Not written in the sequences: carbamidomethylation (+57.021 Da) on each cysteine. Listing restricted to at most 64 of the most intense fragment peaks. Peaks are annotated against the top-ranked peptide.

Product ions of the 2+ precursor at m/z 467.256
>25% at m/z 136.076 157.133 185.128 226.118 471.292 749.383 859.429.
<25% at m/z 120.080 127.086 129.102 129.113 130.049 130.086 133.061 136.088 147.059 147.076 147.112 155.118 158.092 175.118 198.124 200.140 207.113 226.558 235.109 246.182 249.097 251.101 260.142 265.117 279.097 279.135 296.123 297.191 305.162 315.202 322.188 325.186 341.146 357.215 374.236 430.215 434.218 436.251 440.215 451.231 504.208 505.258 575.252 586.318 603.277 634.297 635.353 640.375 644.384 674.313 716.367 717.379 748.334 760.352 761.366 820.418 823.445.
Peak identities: y1-H2O 129.102; y1-NH3 130.086; immonium Y 136.076; y1 147.112; a2 157.133; b2 185.128; internal PQ-CO 198.124; internal AY-CO 207.113; internal PQ 226.118; internal AY 235.109; y2 246.182; internal YD-CO 251.101; internal YD 279.097; internal PQV 325.186; internal DPQ 341.146; y3-NH3 357.215; y3 374.236; internal DPQV 440.215; y4 471.292; internal YDPQ 504.208; y5 586.318; y6 749.383; y7 820.418
Rank 1: LAYDPQVK
Certainty: high, 99%
Modifications: none
Elemental formula: C43H68N10O13
Explained intensity: 63%
Backbone bonds with an ion: 7 of 7
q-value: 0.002
From protein: DUF3798 domain-containing protein (CBS1_05965, A0ABX5QSL4)
Position in protein: 76-83
Protein's organism: Fervidobacterium changbaicum

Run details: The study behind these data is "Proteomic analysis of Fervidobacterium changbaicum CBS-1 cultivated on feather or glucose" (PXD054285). Source organism: Fervidobacterium changbaicum. Sample details: strain: CBS-1; genome: CP026721. Enzyme: trypsin. Note that the instrument was Orbitrap Exploris 480.